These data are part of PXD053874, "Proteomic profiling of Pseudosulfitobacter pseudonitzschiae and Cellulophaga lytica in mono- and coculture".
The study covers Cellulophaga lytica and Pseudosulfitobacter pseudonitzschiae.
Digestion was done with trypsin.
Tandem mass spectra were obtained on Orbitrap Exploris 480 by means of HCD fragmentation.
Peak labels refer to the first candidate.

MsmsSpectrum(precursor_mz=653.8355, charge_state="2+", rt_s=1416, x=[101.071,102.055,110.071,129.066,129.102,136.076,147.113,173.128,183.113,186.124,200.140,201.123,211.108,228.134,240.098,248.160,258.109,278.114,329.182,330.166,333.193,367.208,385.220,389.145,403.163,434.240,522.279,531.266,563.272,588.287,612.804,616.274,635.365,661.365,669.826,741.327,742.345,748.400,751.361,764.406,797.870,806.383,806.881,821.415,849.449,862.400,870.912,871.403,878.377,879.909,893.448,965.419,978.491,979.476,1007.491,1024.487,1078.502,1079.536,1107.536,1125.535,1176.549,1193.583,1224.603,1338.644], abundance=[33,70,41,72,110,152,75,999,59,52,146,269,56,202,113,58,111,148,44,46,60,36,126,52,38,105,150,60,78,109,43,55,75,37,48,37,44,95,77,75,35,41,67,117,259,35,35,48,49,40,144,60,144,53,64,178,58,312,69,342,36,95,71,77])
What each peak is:
  1079.536 y9
  849.449 y7
  228.134 b2
  200.140 a2
  978.491 y8
  129.102 y1-H2O
  588.287 y10-H2O 2+
  434.240 y3
  1193.583 y10
  748.400 y6
  147.113 y1
  102.055 E immonium
  333.193 y2
  531.266 y9-H2O 2+
  211.108 b2-NH3
  329.182 b3
  661.365 y5
  1176.549 y10-NH3
Best candidate: INTETSNITWK (0.99)
Chemical formula: C57H91N15O20
Precursor mass error: -0.0 ppm
Explained intensity: 30%
Bond coverage: 9 of 10
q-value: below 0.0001
Protein's organism: Cellulophaga lytica
Observed mass: 1305.656 Da
Another precursor seems to contribute: SLEQYNVTMEEIHHTK, charge 3, m/z 653.65; its peaks: b2 201.123, y2 248.160, b3 330.166, y3 385.220, y4 522.279, y5 635.365, y6 764.406, y7 893.448, y8 1024.487, y9 1125.535, y10 1224.603, y11 1338.644